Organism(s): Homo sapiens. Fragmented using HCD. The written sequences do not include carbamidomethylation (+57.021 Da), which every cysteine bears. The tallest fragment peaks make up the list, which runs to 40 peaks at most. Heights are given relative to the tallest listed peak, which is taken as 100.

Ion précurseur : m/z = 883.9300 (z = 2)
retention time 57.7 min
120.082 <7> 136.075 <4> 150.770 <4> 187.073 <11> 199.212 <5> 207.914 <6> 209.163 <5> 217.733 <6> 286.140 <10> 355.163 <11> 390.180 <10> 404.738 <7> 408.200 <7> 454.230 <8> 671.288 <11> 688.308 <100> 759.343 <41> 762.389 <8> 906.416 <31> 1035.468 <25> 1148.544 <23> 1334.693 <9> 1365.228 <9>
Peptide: GEVFSVLEFAPSNHSF
Certainty: very high, 99%
Lower-ranked matches: none close
Mods: none | Formula: C82H115N19O25 | Error: +8.1 ppm | Intensity explained: 76% | Bond coverage: 8 of 15 | Protein: (E3-independent) E2 ubiquitin-conjugating enzyme (UBE2O, Q9C0C9) | Neutral mass: 1765.845 Da | Residues the ladder does not order: G1-E2, F4-V6, P11-N13, H14-F16
Fragment annotation: y6 = 688.31, y7 = 759.34, y8 = 906.42, y9 = 1035.47, y10 = 1148.54, b2 = 187.07, y6-NH3 = 671.29, b3 = 286.14, y3 = 390.18, imm. F = 120.08